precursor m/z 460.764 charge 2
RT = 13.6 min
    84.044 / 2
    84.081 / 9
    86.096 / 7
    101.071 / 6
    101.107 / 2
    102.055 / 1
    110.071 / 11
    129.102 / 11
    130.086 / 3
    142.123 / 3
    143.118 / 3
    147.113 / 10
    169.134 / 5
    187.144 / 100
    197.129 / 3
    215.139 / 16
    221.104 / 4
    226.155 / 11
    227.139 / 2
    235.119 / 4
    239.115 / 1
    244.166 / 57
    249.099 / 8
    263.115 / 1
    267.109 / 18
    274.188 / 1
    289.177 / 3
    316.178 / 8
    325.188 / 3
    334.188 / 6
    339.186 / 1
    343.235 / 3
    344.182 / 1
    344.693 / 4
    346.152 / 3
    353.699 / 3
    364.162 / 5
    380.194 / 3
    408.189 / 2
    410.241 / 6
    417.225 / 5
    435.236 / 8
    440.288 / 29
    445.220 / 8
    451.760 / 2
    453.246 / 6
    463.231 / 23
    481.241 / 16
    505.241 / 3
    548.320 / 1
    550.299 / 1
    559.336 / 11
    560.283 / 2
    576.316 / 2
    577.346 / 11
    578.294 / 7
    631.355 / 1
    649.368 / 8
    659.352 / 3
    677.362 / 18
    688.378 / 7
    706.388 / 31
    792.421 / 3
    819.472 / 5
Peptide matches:
- TIEHPVPK (0.99)
Mods: none | Chemical formula: C42H69N11O12 | Calculated monoisotopic mass: 919.5127 Da | Organism: Toxoplasma gondii | Precursor neutral mass: 919.513 Da | Order not shown by the fragments: none
Peak annotations:
    84.044 / 2 imm E-H2O
    84.081 / 9 imm K-NH3
    86.096 / 7 imm L/I
    101.071 / 6 ?
    101.107 / 2 imm K
    102.055 / 1 imm E
    110.071 / 11 imm H
    129.102 / 11 y1-H2O
    130.086 / 3 y1-NH3
    142.123 / 3 ?
    143.118 / 3 ?
    147.113 / 10 y1
    169.134 / 5 ?
    187.144 / 100 a2
    197.129 / 3 b2-H2O
    215.139 / 16 b2
    221.104 / 4 ?
    226.155 / 11 y2-H2O
    227.139 / 2 y2-NH3
    235.119 / 4 HP internal
    239.115 / 1 EH-CO internal
    244.166 / 57 y2
    249.099 / 8 EH-H2O internal
    263.115 / 1 ?
    267.109 / 18 EH internal
    274.188 / 1 ?
    289.177 / 3 y5(2+)
    316.178 / 8 ?
    325.188 / 3 ?
    334.188 / 6 HPV internal
    339.186 / 1 b6(2+)
    343.235 / 3 y3
    344.182 / 1 b3
    344.693 / 4 y6-H2O(2+)
    346.152 / 3 EHP-H2O internal
    353.699 / 3 y6(2+)
    364.162 / 5 EHP internal
    380.194 / 3 IEH internal
    408.189 / 2 ?
    410.241 / 6 y7(2+)
    417.225 / 5 ?
    435.236 / 8 ?
    440.288 / 29 y4
    445.220 / 8 ?
    451.760 / 2 parent-H2O(2+)
    453.246 / 6 a4
    463.231 / 23 b4-H2O
    481.241 / 16 b4
    505.241 / 3 ?
    548.320 / 1 ?
    550.299 / 1 a5
    559.336 / 11 ?
    560.283 / 2 b5-H2O
    576.316 / 2 ?
    577.346 / 11 y5
    578.294 / 7 b5
    631.355 / 1 ?
    649.368 / 8 a6
    659.352 / 3 b6-H2O
    677.362 / 18 b6
    688.378 / 7 y6-H2O
    706.388 / 31 y6
    792.421 / 3 ?
    819.472 / 5 y7

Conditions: Sample source (organism): Toxoplasma gondii ME49. Sample conditions: strain: ME49; extract: in-gel tryptic digest. Protein digestion was performed with trypsin. MS/MS acquired on Orbitrap Eclipse.